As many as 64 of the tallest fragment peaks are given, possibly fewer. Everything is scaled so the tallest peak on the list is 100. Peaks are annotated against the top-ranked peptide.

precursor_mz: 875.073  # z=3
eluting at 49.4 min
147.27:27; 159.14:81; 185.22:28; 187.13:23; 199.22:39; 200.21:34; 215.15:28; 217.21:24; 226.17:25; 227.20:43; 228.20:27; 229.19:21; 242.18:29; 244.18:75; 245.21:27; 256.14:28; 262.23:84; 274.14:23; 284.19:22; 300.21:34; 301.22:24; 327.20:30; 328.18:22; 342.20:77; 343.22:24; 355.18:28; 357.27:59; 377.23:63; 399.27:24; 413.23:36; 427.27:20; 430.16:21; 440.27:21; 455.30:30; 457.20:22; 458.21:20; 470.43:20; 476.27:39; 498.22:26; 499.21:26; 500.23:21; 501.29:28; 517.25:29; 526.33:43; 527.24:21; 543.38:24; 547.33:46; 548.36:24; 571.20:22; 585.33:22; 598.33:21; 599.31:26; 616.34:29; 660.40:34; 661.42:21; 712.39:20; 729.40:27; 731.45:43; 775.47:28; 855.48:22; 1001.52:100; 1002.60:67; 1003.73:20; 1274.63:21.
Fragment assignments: 147.27: y1; 262.23: y2; 377.23: y3; 476.27: y4; 547.33: y5; 274.14: y5++; 660.40: y6; 775.47: y7; 1001.52: y9; 501.29: y9++; 1274.63: y12; 187.13: b2; 616.34: b5; 729.40: b6; 355.18: b3-H2O; 598.33: b5-H2O; 599.31: b5-NH3; 712.39: b6-NH3; 244.18: y2-H2O or b4++; 159.14: imm W; 1002.60: y9 13C
Putative peptide: VSWNEILQDTYGTDPEDLAVDDK
Confidence: 0.99
Lower-ranked matches: none close
Modifications: none | Formula: C114H171N27O44 | Theoretical neutral mass: 2622.1973 Da | Intensity explained: 42% | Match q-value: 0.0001 | From protein: Reticulocalbin-3 (LOC410216, A0A7M7R7I1) | Observed mass: 2622.197 Da

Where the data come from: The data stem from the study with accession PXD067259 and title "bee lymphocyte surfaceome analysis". Taxon: Apis mellifera. Sample conditions: material: hemocytes; extract: cell-surface tryptic shaving peptides. Digestion: trypsin. Mass spectrometer Orbitrap Exploris 240, fragmentation HCD. MS2 resolution: low (0.5 m/z tolerance).